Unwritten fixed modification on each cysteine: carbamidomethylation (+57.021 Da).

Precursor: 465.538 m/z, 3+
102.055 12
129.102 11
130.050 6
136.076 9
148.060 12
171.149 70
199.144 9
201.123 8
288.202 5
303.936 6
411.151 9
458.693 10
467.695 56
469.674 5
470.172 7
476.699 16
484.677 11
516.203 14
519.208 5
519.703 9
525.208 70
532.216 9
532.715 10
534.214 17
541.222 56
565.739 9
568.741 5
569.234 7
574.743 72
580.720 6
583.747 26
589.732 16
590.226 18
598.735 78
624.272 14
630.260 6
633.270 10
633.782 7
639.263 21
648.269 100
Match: unassigned

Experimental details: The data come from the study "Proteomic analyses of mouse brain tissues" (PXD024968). Source organism: Mus musculus. The protease here was trypsin. Instrument and fragmentation method: Q Exactive HF, HCD.